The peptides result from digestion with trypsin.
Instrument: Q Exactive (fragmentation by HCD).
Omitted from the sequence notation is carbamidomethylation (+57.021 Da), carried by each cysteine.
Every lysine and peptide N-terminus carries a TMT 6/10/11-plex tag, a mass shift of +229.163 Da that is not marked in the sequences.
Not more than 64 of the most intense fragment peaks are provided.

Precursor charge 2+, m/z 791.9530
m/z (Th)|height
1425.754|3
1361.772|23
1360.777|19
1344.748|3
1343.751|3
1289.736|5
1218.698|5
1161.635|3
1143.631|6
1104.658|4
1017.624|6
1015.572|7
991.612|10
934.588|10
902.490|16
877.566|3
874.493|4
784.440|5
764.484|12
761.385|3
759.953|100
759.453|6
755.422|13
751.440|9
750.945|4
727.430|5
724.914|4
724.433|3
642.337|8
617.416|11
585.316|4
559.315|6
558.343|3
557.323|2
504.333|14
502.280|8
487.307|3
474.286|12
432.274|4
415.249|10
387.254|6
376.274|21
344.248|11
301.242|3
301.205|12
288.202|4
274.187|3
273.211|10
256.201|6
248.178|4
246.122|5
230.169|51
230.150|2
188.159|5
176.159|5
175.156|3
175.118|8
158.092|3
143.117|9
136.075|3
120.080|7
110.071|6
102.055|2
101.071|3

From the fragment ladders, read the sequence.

The precursor sits at m/z 791.9530 with charge 2+, so the neutral mass is 1581.891 Da.

y ions, from the C-terminus, starting at water plus a proton (19.018):
y1 376.274: +357.256 = K(+229.16)
y2 504.333: +128.059 = Q
y3 617.416: +113.083 = L/I
y4 764.484: +147.068 = F
y5 877.566: +113.082 = L/I
y6 934.588: +57.022 = G
Mass difference, last y ion to MH+: 648.31 = an unread stretch

Reading from the N-terminal end, the b series starts at a proton (1.007):
b1 301.205: +300.198 = A with the terminal +229.16
b2 415.249: +114.044 = N
b3 502.280: +87.031 = S

From b 502.280, y 934.588 and the neutral mass: 147.04 = M(+15.99)

The matched sequence, ANSM[+15.9949]GLFLQK, has a theoretical mass of 1581.895 Da. Caveat: nothing in these steps tells L from I.

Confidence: very high, 99%
Assignments:
precursor-64^2: 759.953
cleaved tag: 230.169
y1: 376.274
b7-64: 902.490
y2: 504.333
b6-64: 755.422
b1: 301.205
y4: 764.484
a3: 474.286
y3: 617.416
y6: 934.588
a1: 273.211
b2: 415.249
b5-64: 642.337
b3: 502.280
b8-64: 1015.572
Imm-F: 120.080
a2: 387.254
b9-64: 1143.631
y7-64: 1017.624
y9-64: 1218.698
y8-64: 1104.658
b4-64: 585.316
y2-17: 487.307
Imm-Q: 101.071
y5: 877.566